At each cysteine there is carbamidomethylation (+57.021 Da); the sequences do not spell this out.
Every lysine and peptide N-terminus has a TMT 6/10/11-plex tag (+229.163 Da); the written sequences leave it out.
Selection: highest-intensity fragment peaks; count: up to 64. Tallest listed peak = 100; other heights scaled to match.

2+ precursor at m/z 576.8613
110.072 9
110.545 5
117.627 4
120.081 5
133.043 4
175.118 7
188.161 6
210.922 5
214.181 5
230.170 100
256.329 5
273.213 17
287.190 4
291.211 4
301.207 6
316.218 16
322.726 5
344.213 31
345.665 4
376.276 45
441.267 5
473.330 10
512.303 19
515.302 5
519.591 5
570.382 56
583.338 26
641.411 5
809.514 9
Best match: NPAAPPK, probability 99%
Modifications: only the fixed ones; Molecular formula: C47[13C]8H91N11[15N]2O13; Monoisotopic mass: 1151.7068 Da; Intensity explained: 75%; Backbone bonds with an ion: 6 of 6; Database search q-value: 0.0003; From protein: Isoform 5 of Focal adhesion kinase 1 (PTK2, Q05397-5); Location: 878-884
Peaks accounted for:
230.170  intact tag
316.218  a1
344.213  b1
376.276  y1
441.267  b2
473.330  y2
512.303  b3
570.382  y3
583.338  b4
809.514  y6

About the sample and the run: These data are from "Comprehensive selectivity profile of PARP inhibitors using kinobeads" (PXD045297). The origin of the sample is Homo sapiens. Recorded for this sample: material: lysate mix of HEK293, K-562, HepG2 cells and placenta; method: kinobeads pull-down, TMT labelled. Enzyme used for proteolysis: trypsin.